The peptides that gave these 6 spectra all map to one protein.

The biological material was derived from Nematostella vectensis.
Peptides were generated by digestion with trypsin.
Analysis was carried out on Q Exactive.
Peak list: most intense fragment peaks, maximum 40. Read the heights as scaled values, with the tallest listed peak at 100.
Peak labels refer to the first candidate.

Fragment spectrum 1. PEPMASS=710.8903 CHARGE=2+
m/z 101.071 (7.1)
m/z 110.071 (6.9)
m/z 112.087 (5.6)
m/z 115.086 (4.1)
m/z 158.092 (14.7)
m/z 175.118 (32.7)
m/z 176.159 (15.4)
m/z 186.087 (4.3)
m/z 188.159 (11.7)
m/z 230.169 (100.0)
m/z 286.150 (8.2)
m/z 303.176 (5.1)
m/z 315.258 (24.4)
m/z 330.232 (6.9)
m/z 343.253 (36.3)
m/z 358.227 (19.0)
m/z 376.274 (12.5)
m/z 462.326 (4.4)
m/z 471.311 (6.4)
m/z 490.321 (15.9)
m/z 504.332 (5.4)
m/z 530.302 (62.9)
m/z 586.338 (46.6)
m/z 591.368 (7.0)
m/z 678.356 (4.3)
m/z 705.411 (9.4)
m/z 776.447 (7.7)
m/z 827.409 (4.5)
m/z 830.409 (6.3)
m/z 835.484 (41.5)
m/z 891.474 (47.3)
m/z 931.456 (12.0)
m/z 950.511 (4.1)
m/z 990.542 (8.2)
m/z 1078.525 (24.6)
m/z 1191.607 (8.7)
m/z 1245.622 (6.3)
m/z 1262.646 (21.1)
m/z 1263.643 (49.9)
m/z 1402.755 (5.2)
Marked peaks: y(1)+ +R = 175.118, y(3)+ +GA = 303.176, y(5)+ +VQ = 530.302, y(8)+ +NAD = 830.409, y(9)+ +T = 931.456, y(10)+ +F = 1078.525, b(1)+ +(tmt)-L = 343.253, b(2)+ +F = 490.321, b(3)+ +T = 591.368, b(4)+ +N = 705.411, b(5)+ +A = 776.447, b(6)+ +D = 891.474, b(7)+ +V = 990.542, y(1)-NH3+ = 158.092, y(3)-NH3+ = 286.150, a(1)+ = 315.258, a(2)+ = 462.326, NA internal = 186.087, imm Q = 101.071, imm R-NH3 = 112.087, intact tag = 230.169
Match: (tmt)-LFTNADVQGAR - firm

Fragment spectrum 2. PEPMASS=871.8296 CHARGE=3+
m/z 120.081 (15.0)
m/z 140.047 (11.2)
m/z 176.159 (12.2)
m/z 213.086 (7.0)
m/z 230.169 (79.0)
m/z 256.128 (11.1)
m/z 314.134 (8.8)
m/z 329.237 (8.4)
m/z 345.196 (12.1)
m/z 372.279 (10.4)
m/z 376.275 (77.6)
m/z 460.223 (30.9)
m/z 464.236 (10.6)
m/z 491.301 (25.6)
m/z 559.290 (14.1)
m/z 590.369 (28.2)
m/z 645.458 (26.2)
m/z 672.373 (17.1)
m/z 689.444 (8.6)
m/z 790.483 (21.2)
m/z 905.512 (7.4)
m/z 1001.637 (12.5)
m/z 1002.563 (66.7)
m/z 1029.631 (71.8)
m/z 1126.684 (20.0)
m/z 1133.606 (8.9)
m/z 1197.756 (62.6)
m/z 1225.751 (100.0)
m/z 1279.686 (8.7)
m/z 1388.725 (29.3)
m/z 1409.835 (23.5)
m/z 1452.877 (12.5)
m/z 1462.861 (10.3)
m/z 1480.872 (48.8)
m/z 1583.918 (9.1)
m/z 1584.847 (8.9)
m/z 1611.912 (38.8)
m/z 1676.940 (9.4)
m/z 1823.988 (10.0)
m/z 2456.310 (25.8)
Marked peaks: y(1)+ +K(tmt) = 376.275, y(2)+ +D = 491.301, y(3)+ +V = 590.369, y(5)+ +TV = 790.483, y(6)+ +D = 905.512, y(7)+ +P = 1002.563, y(8)+ +M = 1133.606, y(11)+ +PSA = 1388.725, y(13)+ +PV = 1584.847, b(1)+ +(tmt)-D = 345.196, b(2)+ +D = 460.223, b(3)+ +V = 559.290, b(4)+ +I = 672.373, b(5)+ +K(tmt) = 1029.631, b(6)+ +P = 1126.684, b(7)+ +V = 1225.751, b(9)+ +PS = 1409.835, b(10)+ +A = 1480.872, b(11)+ +M = 1611.912, b(13)+ +PD = 1823.988, b(10)-H2O+ = 1462.861, a(5)+ = 1001.637, a(7)+ = 1197.756, a(10)+ = 1452.877, a(11)+ = 1583.918, PD internal = 213.086, PSA internal = 256.128, PDT internal = 314.134, intact tag = 230.169
Match: (tmt)-DDVIK(tmt)PVPSAMPDTVVDK(tmt) - firm

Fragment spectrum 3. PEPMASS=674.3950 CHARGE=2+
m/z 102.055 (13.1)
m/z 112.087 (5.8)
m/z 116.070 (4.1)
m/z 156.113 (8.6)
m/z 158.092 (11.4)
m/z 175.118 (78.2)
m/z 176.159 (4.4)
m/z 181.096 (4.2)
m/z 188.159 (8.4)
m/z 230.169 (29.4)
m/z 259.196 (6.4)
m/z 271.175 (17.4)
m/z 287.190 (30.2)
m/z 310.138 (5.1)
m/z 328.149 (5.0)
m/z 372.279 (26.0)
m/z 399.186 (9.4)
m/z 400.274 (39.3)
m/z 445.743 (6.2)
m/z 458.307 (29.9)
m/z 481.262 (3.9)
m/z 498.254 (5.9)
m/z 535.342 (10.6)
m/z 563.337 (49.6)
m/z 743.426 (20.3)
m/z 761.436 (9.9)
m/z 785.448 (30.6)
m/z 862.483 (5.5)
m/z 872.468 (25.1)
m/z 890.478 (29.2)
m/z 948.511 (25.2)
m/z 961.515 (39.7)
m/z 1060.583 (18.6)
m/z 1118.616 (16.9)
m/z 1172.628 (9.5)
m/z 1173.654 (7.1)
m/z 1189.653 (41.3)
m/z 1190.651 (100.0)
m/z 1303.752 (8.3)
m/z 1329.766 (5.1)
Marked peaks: y(1)+ +R = 175.118, y(4)+ +AVL = 458.307, y(7)+ +PTE = 785.448, y(8)+ +Y = 948.511, b(1)+ +(tmt)-G = 287.190, b(2)+ +I = 400.274, b(3)+ +Y = 563.337, b(5)+ +PT = 761.436, b(6)+ +E = 890.478, b(7)+ +A = 961.515, b(8)+ +V = 1060.583, y(1)-NH3+ = 158.092, y(2)-NH3+ = 271.175, b(5)-H2O+ = 743.426, b(6)-H2O+ = 872.468, a(1)+ = 259.196, a(2)+ = 372.279, a(3)+ = 535.342, a(6)+ = 862.483, PTE-H2O internal = 310.138, PTE internal = 328.149, PTEA internal = 399.186, PTEAV internal = 498.254, imm E = 102.055, imm R-NH3 = 112.087, intact tag = 230.169
Match: (tmt)-GIYPTEAVLR - firm

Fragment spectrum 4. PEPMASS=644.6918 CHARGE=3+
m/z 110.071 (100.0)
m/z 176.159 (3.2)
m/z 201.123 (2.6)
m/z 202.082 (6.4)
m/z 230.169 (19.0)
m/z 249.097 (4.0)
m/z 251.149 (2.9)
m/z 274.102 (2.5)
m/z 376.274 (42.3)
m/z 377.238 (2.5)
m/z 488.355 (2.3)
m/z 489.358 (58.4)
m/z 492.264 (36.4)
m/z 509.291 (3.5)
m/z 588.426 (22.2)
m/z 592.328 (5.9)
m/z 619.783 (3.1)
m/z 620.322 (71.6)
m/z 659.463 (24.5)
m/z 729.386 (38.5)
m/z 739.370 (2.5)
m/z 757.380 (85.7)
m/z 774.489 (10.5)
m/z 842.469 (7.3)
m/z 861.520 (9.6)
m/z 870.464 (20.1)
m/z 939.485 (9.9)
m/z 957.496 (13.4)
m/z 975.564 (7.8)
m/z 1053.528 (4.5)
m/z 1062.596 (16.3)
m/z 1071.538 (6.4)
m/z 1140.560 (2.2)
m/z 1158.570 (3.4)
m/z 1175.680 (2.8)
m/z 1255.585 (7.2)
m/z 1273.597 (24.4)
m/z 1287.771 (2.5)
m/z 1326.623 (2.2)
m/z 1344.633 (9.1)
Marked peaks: y(1)+ +K(tmt) = 376.274, y(2)+ +L = 489.358, y(3)+ +V = 588.426, y(4)+ +A = 659.463, y(5)+ +D = 774.489, y(6)+ +S = 861.520, y(7)+ +N = 975.564, y(8)+ +S = 1062.596, y(9)+ +L = 1175.680, b(1)+ +(tmt)-F = 377.238, b(2)+ +D = 492.264, b(3)+ +Q = 620.322, b(4)+ +H = 757.380, b(5)+ +L = 870.464, b(6)+ +S = 957.496, b(7)+ +N = 1071.538, b(8)+ +S = 1158.570, b(9)+ +D = 1273.597, b(10)+ +A = 1344.633, b(4)-H2O+ = 739.370, b(6)-H2O+ = 939.485, b(7)-H2O+ = 1053.528, b(8)-H2O+ = 1140.560, b(9)-H2O+ = 1255.585, b(10)-H2O+ = 1326.623, a(3)+ = 592.328, a(4)+ = 729.386, a(5)+ = 842.469, LS internal = 201.123, SN internal = 202.082, HL internal = 251.149, SDA internal = 274.102, imm H = 110.071, intact tag = 230.169
Match: (tmt)-FDQHLSNSDAVLK(tmt) - firm

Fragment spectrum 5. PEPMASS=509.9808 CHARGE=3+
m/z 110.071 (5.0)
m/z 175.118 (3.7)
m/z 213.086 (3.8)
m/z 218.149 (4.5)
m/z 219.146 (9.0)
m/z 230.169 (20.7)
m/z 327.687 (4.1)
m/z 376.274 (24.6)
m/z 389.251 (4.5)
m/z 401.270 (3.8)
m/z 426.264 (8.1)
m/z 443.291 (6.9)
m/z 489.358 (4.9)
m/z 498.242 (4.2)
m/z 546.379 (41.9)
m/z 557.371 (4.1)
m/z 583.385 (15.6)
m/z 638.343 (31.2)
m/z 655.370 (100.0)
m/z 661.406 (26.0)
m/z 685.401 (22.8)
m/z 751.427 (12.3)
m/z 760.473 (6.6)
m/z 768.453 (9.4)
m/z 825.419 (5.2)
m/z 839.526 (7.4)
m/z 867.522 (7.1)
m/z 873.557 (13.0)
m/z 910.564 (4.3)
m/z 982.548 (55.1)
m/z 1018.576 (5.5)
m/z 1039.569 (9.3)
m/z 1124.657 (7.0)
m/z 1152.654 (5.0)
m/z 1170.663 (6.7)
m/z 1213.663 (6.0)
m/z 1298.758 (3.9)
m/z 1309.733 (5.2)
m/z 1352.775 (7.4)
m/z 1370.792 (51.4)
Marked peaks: y(1)+ +K(tmt) = 376.274, y(2)+ +L = 489.358, y(3)+ +G = 546.379, y(4)+ +D = 661.406, y(5)+ +V = 760.473, y(6)+ +L = 873.557, b(2)+ +(tmt)-GR = 443.291, b(4)+ +PD = 655.370, b(5)+ +L = 768.453, b(6)+ +V = 867.522, b(7)+ +D = 982.548, b(8)+ +G = 1039.569, b(9)+ +L = 1152.654, b(2)-NH3+ = 426.264, b(4)-NH3+ = 638.343, b(5)-NH3+ = 751.427, a(6)+ = 839.526, a(9)+ = 1124.657, PD internal = 213.086, intact tag = 230.169
Match: (tmt)-GRPDLVDGLK(tmt) - firm

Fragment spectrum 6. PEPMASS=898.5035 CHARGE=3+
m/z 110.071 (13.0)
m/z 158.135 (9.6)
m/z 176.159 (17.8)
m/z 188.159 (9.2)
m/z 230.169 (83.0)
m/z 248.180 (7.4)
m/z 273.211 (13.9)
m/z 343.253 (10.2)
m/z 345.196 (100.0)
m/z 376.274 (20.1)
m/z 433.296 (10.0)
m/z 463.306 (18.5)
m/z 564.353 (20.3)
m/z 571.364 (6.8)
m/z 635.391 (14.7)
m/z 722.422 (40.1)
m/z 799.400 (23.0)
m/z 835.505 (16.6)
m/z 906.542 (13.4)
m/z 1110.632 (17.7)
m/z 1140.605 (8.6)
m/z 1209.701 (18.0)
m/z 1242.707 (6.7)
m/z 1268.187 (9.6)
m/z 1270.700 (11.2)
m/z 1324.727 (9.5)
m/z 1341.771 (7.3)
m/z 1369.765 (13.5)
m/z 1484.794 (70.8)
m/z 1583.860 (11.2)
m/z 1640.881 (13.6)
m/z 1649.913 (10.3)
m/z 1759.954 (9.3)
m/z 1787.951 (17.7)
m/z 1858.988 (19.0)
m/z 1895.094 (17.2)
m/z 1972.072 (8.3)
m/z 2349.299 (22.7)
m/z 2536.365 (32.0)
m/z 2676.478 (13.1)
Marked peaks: y(1)+ +K(tmt) = 376.274, y(2)+ +S = 463.306, y(3)+ +T = 564.353, y(4)+ +A = 635.391, y(5)+ +S = 722.422, y(6)+ +I = 835.505, y(7)+ +A = 906.542, y(9)+ +GF = 1110.632, y(10)+ +V = 1209.701, y(11)+ +D = 1324.727, y(14)+ +NK(tmt)V = 1895.094, y(18)+ = 2349.299, b(1)+ +(tmt)-D = 345.196, b(5)+ = 799.400, b(7)+ +NK(tmt) = 1270.700, b(8)+ +V = 1369.765, b(9)+ +D = 1484.794, b(10)+ +V = 1583.860, b(11)+ +G = 1640.881, b(12)+ +F = 1787.951, b(13)+ +A = 1858.988, b(14)+ +I = 1972.072, a(7)+ = 1242.707, a(8)+ = 1341.771, a(12)+ = 1759.954, intact tag = 230.169
Match: (tmt)-DPLEDNK(tmt)VDVGFAISATSK(tmt) - firm

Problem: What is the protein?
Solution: VWFA domain-containing protein (NEMVEDRAFT_v1g207953, A7S7E3).